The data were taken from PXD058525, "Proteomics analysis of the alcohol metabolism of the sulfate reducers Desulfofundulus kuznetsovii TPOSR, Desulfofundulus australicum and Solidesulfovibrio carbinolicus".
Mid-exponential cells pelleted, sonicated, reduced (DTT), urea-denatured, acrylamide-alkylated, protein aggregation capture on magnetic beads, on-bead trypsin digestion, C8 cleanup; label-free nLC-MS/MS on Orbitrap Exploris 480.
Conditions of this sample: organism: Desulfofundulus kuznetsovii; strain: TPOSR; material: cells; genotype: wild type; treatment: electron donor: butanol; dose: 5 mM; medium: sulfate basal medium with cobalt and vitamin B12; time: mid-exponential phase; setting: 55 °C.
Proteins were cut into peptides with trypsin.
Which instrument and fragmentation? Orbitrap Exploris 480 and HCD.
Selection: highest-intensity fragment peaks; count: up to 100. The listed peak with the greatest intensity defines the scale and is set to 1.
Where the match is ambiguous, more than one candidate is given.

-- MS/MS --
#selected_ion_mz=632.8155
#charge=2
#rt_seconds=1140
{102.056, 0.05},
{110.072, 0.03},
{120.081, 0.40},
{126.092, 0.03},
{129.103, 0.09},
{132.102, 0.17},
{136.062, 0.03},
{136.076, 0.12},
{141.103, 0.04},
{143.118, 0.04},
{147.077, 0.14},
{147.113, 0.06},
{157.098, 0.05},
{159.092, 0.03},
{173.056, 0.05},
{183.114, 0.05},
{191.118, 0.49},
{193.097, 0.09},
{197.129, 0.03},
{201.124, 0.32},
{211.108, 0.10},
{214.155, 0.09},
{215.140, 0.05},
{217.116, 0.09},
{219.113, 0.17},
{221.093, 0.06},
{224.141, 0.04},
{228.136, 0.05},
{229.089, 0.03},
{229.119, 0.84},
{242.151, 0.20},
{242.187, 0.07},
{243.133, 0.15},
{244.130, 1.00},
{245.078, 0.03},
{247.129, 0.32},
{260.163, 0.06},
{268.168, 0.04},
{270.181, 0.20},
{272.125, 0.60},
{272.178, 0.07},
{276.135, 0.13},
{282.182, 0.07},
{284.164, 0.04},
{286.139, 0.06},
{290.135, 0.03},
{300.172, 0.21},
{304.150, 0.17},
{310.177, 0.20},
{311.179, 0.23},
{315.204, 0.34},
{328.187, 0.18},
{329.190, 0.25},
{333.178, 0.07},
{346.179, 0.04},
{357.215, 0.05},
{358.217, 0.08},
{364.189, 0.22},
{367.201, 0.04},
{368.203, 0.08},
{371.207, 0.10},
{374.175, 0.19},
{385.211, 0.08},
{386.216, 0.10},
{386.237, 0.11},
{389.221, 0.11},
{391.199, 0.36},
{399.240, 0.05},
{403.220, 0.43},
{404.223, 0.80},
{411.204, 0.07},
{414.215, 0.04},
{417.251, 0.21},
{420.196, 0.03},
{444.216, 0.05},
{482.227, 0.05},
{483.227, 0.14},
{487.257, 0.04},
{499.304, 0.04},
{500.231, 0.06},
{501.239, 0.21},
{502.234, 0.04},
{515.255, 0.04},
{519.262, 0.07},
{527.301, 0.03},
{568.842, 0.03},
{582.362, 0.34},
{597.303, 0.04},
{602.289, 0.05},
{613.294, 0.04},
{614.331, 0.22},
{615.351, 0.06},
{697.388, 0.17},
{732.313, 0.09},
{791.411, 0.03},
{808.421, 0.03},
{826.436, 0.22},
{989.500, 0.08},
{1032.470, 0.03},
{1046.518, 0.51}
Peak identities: 1046.518 y10, 191.118 a2, 120.081 immonium F, 582.362 y6, 315.204 y3, 201.124 y2-NH3, 826.436 y8, 219.113 b2, 697.388 y7, 276.135 b3, 136.076 immonium Y, 386.237 y4, 129.103 y1-H2O, 989.500 y9, 147.113 y1, 102.056 immonium E, 515.255 y10-NH3^2, 597.303 y11^2, 268.168 internal PVA, 808.421 y8-H2O
Call: AFGYEDPVAPAK
Reliability: confident, 99%
Modified residues: none
Calculated mass: 1263.6136 Da
Mass error: +2.3 ppm
Precursor neutral mass: 1263.616 Da